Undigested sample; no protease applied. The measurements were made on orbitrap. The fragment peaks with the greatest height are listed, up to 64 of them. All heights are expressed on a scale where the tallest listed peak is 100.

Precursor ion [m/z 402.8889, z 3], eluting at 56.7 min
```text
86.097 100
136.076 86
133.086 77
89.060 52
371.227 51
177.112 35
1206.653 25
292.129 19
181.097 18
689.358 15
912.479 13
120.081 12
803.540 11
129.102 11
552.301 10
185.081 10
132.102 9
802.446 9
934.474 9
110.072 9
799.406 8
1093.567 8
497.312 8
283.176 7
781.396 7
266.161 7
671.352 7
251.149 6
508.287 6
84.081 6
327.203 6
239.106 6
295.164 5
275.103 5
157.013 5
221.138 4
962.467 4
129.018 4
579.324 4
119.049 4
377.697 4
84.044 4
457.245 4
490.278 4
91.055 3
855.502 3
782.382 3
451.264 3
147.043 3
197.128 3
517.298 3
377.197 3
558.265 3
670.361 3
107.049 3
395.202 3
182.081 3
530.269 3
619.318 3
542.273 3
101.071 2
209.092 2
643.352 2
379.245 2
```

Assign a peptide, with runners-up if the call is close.
* YQIHKEYLL (prob. 90%)

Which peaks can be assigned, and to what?
y1 (132.102); y6 (802.446); b2 (292.129); b4 (542.273); b5 (670.361); b6 (799.406); b7 (962.467); b2-NH3 (275.103); b6-H2O (781.396); b6-NH3 (782.382); a7 (934.474); parent (1206.653); int. IHK (379.245); int. HKE (395.202); int. IHKE (508.287); int. HKEY (558.265); E-H2O immonium (84.044); K-NH3 immonium (84.081); L/I immonium (86.097); Q immonium (101.071); H immonium (110.072); Y immonium (136.076)

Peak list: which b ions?
b2, b4, b5, b6 and b7.

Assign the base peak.
Ion: L/I immonium. m/z: 86.097. Corresponds to the immonium ion of leucine or isoleucine.